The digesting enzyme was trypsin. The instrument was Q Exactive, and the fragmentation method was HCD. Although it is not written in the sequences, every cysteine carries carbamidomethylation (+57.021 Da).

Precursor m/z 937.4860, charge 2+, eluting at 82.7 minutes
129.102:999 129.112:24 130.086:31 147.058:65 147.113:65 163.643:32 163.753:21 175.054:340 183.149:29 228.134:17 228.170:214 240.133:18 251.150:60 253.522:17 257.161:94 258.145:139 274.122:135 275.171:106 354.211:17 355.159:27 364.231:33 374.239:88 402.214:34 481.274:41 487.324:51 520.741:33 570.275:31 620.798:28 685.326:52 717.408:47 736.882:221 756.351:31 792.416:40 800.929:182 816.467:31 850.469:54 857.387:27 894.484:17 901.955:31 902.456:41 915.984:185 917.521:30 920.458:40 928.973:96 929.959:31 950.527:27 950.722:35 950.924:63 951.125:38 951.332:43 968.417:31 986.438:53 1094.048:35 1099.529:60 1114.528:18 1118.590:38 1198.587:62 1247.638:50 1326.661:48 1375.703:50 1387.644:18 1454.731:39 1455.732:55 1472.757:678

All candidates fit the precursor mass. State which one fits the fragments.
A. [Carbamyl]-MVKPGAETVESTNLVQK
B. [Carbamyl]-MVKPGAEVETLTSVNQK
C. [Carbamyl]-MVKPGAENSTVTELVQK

The answer is [Carbamyl]-MVKPGAENSTVTELVQK, option C. Count the b and y ions that match: 15 for A, 12 for B and 18 for C.

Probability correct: 0.90
Fragment ions: 129.102 y1-H2O | 130.086 y1-NH3 | 147.058 a1 | 147.113 y1 | 175.054 b1 | 228.134 int(VQ) | 228.170 int(VK) | 257.161 y2-H2O | 258.145 y2-NH3 | 274.122 b2 | 275.171 y2 | 354.211 int(KPGA) | 355.159 int(PGAE) | 374.239 y3 | 402.214 b3 | 487.324 y4 | 520.741 b10-H2O²⁺ | 570.275 b11-H2O²⁺ | 620.798 b12-H2O²⁺ | 685.326 b13-H2O²⁺ | 717.408 y6 | 736.882 y14²⁺ | 792.416 y15-NH3²⁺ | 800.929 y15²⁺ | 816.467 y7 | 850.469 y16²⁺ | 917.521 y8 | 928.973 p-NH3²⁺ | 1118.590 y10 | 1247.638 y11 | 1375.703 y13 | 1387.644 b13 | 1454.731 y14-H2O | 1455.732 y14-NH3 | 1472.757 y14